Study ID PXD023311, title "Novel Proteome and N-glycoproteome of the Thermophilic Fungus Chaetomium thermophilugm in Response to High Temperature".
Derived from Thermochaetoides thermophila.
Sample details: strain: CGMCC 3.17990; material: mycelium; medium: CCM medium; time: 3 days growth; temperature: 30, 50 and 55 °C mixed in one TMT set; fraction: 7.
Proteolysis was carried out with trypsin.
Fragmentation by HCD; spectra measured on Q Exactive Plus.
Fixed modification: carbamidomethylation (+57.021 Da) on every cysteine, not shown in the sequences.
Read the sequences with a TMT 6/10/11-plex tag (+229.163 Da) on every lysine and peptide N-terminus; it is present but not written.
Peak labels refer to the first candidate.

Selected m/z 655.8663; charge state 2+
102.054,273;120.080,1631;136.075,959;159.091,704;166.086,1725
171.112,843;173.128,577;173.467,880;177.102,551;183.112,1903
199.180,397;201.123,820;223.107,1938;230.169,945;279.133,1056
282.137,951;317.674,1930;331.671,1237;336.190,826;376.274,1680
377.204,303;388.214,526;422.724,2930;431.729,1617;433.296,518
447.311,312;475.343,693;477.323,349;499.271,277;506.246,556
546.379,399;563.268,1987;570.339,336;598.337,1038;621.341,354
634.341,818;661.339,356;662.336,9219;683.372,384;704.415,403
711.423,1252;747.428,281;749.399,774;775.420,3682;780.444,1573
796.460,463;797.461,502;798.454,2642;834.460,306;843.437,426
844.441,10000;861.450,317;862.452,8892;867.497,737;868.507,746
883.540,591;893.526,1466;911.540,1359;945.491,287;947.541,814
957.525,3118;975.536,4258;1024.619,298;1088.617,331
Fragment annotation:
166.086 y1 +F
223.107 y2 +G
336.190 y3 +I
377.204 b1 +M[Oxidation]
506.246 b2 +E
563.268 b3 +G
662.336 b4 +V
775.420 b5 +I
862.452 b6 +S
975.536 b7 +I
1088.617 b8 +I
499.271 b3-CH4SO
598.337 b4-CH4SO
711.423 b5-CH4SO
798.454 b6-CH4SO
844.441 b6-H2O
911.540 b7-CH4SO
957.525 b7-H2O
1024.619 b8-CH4SO
634.341 a4
747.428 a5
834.460 a6
947.541 a7
171.112 internal IG
173.128 internal IS-CO
183.112 internal IS-H2O
201.123 internal IS
102.054 imm E
120.080 imm F
230.169 intact tag
Match: M[Oxidation]EGVISIIGF
Est. probability: 99%
Chemical formula: C57[13C]4H100N11[15N]O17S | Error: +2.0 ppm | Organism: Chaetomium thermophilum | Precursor neutral mass: 1309.718 Da | Residues whose order the peaks leave open: none